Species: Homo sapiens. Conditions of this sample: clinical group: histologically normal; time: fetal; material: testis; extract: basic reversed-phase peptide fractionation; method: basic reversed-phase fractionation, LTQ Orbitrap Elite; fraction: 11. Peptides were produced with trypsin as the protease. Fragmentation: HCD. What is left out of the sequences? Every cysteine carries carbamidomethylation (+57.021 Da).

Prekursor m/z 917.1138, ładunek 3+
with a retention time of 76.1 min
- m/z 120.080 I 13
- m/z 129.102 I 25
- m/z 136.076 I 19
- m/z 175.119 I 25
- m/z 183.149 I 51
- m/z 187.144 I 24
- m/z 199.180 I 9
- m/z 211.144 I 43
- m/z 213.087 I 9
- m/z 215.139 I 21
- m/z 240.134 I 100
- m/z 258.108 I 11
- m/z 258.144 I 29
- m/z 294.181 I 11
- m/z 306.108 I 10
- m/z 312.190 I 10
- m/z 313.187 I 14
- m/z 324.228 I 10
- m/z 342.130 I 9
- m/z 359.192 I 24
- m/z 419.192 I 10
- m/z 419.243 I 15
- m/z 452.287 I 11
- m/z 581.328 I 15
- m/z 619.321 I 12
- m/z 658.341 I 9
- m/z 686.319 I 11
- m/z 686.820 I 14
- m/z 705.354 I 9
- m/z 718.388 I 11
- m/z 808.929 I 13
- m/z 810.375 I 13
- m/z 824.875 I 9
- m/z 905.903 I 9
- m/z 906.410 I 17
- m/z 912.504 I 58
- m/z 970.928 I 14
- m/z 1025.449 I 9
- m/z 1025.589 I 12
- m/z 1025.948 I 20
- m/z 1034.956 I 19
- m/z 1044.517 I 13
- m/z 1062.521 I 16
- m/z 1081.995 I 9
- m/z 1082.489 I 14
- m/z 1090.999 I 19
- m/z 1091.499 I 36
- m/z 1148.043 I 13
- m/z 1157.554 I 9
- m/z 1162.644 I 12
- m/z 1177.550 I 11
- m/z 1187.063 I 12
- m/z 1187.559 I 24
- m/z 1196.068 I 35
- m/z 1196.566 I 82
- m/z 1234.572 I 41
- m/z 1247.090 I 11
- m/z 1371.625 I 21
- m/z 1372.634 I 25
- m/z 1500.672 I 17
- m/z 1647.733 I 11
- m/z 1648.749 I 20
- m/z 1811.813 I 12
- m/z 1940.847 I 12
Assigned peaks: 175.119 -> y1 +R; 419.243 -> y3 +ML; 619.321 -> y5 +AE; 718.388 -> y6 +V; 1062.521 -> y9 +TNE; 1177.550 -> y10 +D; 1234.572 -> y11 +G; 1371.625 -> y12 +H; 686.319 -> y12²⁺; 1500.672 -> y13 +E; 1647.733 -> y14 +F; 905.903 -> y15²⁺ +Y; 1090.999 -> y18²⁺ +IQE; 1196.068 -> y20²⁺ +PI; 258.144 -> b2 +(+43.01)-TL; 359.192 -> b3 +T; 1044.517 -> y9-H2O; 1025.449 -> y17-H2O²⁺; 1025.948 -> y17-NH3²⁺; 1081.995 -> y18-H2O²⁺; 1082.489 -> y18-NH3²⁺; 1187.063 -> y20-H2O²⁺; 1187.559 -> y20-NH3²⁺; 240.134 -> b2-H2O; 183.149 -> int(PI-CO); 187.144 -> int(LT-CO); 211.144 -> int(PI); 215.139 -> int(LT); 258.108 -> int(QE); 294.181 -> int(LTP-H2O); 312.190 -> int(LTP); 324.228 -> int(PII); 452.287 -> int(PIIQ); 581.328 -> int(PIIQE); 120.080 -> imm. F; 136.076 -> imm. Y; 686.820 -> y12²⁺ isotope; 906.410 -> y15²⁺ isotope; 1091.499 -> y18²⁺ isotope; 1196.566 -> y20²⁺ isotope; 1372.634 -> y12 isotope; 1648.749 -> y14 isotope
Candidates, best first:
1) (+43.01)-TLTPIIQEYFEHGDTNEVAEMLR - 0.99
Formula: C120H185N31O41S
Theoretical neutral mass: 2748.3065 Da
Share of listed intensity explained: 75%
Observed mass: 2748.320 Da
Stretches of unproven order: T1-L2, P4-I5, I6-E8, T15-E17, A19-E20, M21-L22